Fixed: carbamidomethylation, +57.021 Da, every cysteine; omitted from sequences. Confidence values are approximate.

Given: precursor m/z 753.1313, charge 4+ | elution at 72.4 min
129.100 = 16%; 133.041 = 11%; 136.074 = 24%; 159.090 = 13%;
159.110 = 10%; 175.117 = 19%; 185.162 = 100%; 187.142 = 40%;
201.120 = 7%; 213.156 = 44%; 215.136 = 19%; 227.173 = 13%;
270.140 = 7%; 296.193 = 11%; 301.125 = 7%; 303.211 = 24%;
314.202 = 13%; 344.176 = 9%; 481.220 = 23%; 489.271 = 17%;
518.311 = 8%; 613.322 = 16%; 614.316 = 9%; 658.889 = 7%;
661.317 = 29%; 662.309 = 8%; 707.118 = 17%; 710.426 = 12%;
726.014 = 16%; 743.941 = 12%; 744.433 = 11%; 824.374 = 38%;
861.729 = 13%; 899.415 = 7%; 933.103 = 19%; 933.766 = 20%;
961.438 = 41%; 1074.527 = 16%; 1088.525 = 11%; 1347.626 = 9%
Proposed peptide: IVTIEYDPNRNAYICLIHYGDGEKR (secure, 99%)
Mods: only the fixed ones; Formula: C133H205N37O41S; Error: +4.9 ppm; Matched intensity: 78%; Backbone bonds with an ion: 12 of 24; Precursor neutral mass: 3008.496 Da; Stretches of unproven order: I1-V2, E5-D7, P8-I14, C15-L16, G20-D21, G22-E23
Ion assignments: 185.162 a2; 213.156 b2; 961.438 y8; 187.142 int(TI-CO); 824.374 y7; 661.317 y6; 303.211 y2; 136.074 Y immonium; 481.220 y8^2; 215.136 int(TI); 175.117 y1; 933.103 y23^3; 489.271 y4; 1074.527 y9; 726.014 y18^3; 314.202 b3; 227.173 int(LI); 861.729 y21^3; 296.193 b3-H2O; 133.041 C(cam) immonium; 1088.525 y18^2; 1347.626 y11; 344.176 int(TIE); 301.125 int(HY); 201.120 int(VT); 899.415 y22^3

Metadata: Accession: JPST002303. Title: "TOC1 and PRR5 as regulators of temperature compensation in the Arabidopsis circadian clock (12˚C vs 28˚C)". In terms of species, the sample is from Arabidopsis thaliana. Proteins were proteolysed with trypsin. These are HCD spectra acquired on Orbitrap Exploris 480.